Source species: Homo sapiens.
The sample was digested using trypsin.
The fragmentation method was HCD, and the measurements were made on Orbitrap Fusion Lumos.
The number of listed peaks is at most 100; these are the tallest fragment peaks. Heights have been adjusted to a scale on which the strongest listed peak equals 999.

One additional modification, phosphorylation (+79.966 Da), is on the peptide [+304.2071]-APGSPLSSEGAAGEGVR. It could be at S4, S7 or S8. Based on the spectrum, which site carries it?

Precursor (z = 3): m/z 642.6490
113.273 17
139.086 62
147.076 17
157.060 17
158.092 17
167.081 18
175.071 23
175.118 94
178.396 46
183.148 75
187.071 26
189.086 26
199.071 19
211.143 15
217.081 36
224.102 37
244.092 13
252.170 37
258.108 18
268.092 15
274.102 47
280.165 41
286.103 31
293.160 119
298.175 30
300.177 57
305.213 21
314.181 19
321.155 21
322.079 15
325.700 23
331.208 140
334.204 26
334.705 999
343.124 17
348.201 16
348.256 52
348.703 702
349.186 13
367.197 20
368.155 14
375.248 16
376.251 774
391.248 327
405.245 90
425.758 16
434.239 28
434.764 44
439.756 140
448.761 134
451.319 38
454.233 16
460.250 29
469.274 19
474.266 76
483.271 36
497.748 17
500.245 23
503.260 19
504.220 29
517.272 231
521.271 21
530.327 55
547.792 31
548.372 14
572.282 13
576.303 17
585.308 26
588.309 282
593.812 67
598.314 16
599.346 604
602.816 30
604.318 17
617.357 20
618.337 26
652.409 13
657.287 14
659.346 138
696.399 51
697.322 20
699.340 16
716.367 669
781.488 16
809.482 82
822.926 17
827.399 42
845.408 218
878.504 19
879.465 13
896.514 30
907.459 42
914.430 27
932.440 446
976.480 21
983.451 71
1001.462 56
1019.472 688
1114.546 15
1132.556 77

The site of modification is S4; the peptide is [+304.2071]-APGS[+79.9663]PLSSEGAAGEGVR. Looking at b6 at 907.459, y11 at 1019.472 and y12 at 1132.556, the match is with S4, not with S7. The fragment evidence, y10 at 932.440, y11 at 1019.472 and y12 at 1132.556, agrees with S4 but not with S8.

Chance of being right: 0.99
Marked peaks: {"175.12": "y1 +R", "331.21": "y3 +GV", "460.25": "y4 +E", "517.27": "y5 +G", "588.31": "y6 +A", "659.35": "y7 +A", "716.37": "y8 +G", "845.41": "y9 +E", "932.44": "y10 +S", "1019.47": "y11 +S", "1132.56": "y12 +L", "376.25": "b1 +[+304.2071]-A", "530.33": "b3 +PG", "697.32": "b4 +S[+79.9663]", "907.46": "b6 +PL", "158.09": "y1-NH3", "314.18": "y3-NH3", "500.25": "y5-NH3", "699.34": "y8-NH3", "827.40": "y9-H2O", "914.43": "y10-H2O", "1001.46": "y11-H2O", "1114.55": "y12-H2O", "599.35": "b4-H3PO4", "696.40": "b5-H3PO4", "809.48": "b6-H3PO4", "896.51": "b7-H3PO4", "976.48": "b7-H2O", "348.26": "a1", "879.47": "a6", "147.08": "internal SS-CO", "157.06": "internal SS-H2O", "175.07": "internal SS", "183.15": "internal PL-CO", "187.07": "internal EG", "189.09": "internal SE-CO", "199.07": "internal SE-H2O", "211.14": "internal PL", "217.08": "internal SE", "244.09": "internal GEG", "258.11": "internal EGA", "274.10": "internal SEG", "280.17": "internal PLS-H2O", "298.18": "internal PLS", "322.08": "internal PGS[+79.9663]", "305.21": "intact tag"}